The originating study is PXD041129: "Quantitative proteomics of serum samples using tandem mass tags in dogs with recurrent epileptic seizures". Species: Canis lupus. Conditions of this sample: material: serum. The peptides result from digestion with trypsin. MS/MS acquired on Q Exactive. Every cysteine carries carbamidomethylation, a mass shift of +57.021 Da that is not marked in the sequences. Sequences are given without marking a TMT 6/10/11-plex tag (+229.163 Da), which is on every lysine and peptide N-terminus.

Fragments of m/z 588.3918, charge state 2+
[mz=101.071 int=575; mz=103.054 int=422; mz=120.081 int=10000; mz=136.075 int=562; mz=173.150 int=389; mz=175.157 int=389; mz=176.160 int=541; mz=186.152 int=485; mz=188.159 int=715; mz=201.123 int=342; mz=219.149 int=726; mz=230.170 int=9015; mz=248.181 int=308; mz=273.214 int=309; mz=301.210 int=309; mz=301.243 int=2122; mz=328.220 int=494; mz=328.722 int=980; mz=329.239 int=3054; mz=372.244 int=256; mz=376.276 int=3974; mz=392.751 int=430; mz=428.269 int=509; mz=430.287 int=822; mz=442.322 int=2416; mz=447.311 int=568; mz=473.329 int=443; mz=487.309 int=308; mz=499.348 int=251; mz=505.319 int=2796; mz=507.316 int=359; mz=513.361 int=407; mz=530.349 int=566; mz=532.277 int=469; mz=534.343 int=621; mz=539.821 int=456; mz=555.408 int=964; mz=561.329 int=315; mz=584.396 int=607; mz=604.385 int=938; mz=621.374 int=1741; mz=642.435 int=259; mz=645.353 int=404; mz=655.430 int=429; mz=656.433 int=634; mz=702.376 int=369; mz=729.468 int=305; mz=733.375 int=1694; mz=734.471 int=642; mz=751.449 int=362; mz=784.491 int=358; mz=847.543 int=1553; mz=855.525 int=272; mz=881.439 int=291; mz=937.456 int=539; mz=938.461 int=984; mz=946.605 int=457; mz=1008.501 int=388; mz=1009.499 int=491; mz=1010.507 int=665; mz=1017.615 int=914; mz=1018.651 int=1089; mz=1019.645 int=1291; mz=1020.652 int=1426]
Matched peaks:
* 376.276 = y1+ +K
* 447.311 = y2+ +A
* 534.343 = y3+ +S
* 621.374 = y4+ +S
* 847.543 = y6+ +LL
* 329.239 = b1+ +V
* 442.322 = b2+ +L
* 555.408 = b3+ +L
* 642.435 = b4+ +S
* 729.468 = b5+ +S
* 430.287 = y2-NH3+
* 301.243 = a1+
* 230.170 = whole tag
Top hit: VLLSSAK (99%)
Chemical formula: C48[13C]8H100N10[15N]2O14; Error: -0.0 ppm; Matched intensity: 40%; Backbone bonds with an ion: 6 of 6
Likely also present: TVMGDFGAFVEK (3+, m/z 586.99): y2+ 505.319, b3+ 561.329, y3+ 604.385, b5+ 733.375, y4+ 751.449, b7+ 937.456, b8+ 1008.501